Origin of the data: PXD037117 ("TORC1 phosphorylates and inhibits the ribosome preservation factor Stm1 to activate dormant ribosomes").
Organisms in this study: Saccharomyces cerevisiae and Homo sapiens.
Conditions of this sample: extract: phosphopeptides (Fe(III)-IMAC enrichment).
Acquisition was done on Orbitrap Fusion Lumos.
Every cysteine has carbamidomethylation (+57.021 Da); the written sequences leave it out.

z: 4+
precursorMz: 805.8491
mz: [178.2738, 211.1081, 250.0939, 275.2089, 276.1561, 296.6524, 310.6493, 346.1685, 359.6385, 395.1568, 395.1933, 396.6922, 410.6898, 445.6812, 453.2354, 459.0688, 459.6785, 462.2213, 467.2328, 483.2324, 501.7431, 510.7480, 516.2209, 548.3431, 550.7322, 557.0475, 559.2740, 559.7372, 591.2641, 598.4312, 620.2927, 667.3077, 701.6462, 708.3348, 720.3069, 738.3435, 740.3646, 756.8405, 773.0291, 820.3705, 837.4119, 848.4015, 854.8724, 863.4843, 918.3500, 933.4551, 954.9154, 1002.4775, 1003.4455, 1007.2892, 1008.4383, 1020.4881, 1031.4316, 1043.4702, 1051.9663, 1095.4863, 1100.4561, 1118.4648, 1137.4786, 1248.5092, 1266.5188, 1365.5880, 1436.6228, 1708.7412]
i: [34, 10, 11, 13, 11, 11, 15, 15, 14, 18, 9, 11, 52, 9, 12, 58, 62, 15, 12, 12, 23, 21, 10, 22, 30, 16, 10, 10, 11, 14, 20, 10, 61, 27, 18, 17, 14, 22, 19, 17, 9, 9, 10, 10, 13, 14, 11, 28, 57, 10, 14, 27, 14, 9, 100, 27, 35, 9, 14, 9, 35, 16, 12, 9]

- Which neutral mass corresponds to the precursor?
  3219.367 Da [(m/z − 1.00728) × 4].

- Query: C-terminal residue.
  Lysine, written K.

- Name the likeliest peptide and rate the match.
  REQS(ph)HAEISPPAESGQAVEECKEEGEEK, almost certain, 99%

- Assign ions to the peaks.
  276.16,y2
462.22,y4
591.26,y5
720.31,y6
848.40,y7
1008.44,y8
1137.48,y9
1266.52,y10
1365.59,y11
1436.62,y12
1708.74,y15
854.87,y15^2
954.92,y17^2
1003.45,y18^2
1051.97,y19^2
701.65,y19^3
1095.49,y20^2
359.64,b5^2
395.16,b6^2
918.35,b7
459.68,b7^2
1031.43,b8
516.22,b8^2
1118.46,b9
559.74,b9^2
1248.51,y10-H2O
483.23,b4-H3PO4
620.29,b5-H3PO4
310.65,b5-H3PO4^2
346.17,b6-H3PO4^2
820.37,b7-H3PO4
410.69,b7-H3PO4^2
933.46,b8-H3PO4
467.23,b8-H3PO4^2
1020.49,b9-H3PO4
1100.46,b9-H2O
510.75,b9-H3PO4^2
550.73,b9-H2O^2
559.27,b10-H3PO4^2
395.19,int(PPAE)

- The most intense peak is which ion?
  The ion y19^2 gives the peak at m/z 1051.9663; it corresponds to the last 19 residues (PPAESGQAVEECKEEGEEK), charge 2+.

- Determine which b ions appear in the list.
  b5, b6, b7, b8 and b9.

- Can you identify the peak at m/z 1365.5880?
  m/z 1365.5880 is y11: the last 11 residues (VEECKEEGEEK), charge 1+.

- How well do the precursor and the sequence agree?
  theoretical_mz=805.8489; error=+0.3 ppm.